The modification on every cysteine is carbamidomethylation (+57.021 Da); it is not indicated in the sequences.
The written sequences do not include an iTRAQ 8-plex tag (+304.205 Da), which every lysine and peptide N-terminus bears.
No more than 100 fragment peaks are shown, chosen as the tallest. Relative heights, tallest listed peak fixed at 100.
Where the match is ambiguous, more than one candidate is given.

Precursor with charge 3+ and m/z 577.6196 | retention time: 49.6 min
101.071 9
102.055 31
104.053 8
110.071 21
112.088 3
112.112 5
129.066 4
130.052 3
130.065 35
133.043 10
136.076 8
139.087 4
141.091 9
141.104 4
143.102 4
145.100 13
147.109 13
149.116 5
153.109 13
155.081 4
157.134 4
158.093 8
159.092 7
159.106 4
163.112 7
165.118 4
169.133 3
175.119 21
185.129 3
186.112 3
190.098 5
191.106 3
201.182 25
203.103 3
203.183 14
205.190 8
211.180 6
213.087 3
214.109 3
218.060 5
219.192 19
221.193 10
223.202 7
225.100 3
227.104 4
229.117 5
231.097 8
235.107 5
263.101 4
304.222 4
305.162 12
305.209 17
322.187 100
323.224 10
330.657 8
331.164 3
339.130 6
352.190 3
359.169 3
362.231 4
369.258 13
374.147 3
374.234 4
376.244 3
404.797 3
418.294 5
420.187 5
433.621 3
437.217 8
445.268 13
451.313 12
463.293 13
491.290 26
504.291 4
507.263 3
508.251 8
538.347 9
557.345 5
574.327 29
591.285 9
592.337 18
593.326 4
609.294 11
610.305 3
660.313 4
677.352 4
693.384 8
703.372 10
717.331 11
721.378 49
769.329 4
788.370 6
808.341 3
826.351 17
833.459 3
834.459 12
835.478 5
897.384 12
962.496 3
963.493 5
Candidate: WTELAGCTADFR
Assignment confidence: near certain, 99%
Formula: C69[13C]7H115N20[15N]O23S | Calculated monoisotopic mass: 1729.8401 Da | Explained intensity: 52% | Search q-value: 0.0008 | Neutral mass: 1729.837 Da
Ion assignments: 101.071 (int(AG-CO)) | 102.055 (immonium E) | 112.088 (immonium R-NH3) | 129.066 (int(AG)) | 133.043 (immonium C(cam)) | 157.134 (int(LA-CO)) | 158.093 (y1-NH3) | 159.092 (immonium W) | 175.119 (y1) | 185.129 (int(LA)) | 203.103 (int(TE-CO)) | 213.087 (int(TE-H2O)) | 218.060 (int(GC)) | 231.097 (int(TE)) | 235.107 (int(DF-CO)) | 263.101 (int(DF)) | 305.162 (y2-NH3) | 305.209 (cleaved tag) | 322.187 (y2) | 420.187 (y3-NH3) | 437.217 (y3) | 463.293 (a1) | 491.290 (b1) | 508.251 (y4) | 574.327 (b2-H2O) | 591.285 (y5-H2O) | 592.337 (b2) | 609.294 (y5) | 693.384 (a3) | 703.372 (b3-H2O) | 721.378 (b3) | 769.329 (y6) | 808.341 (y7-H2O) | 826.351 (y7) | 834.459 (b4) | 897.384 (y8)

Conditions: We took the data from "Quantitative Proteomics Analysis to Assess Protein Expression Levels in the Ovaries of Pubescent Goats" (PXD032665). The sample was taken from Capra hircus. Experimental condition: strain: Anhui white goat; material: ovary; itraq mix: prepubertal and pubertal ovaries. Protein digestion was performed with trypsin. The mass spectrometer used for acquisition was Q Exactive HF.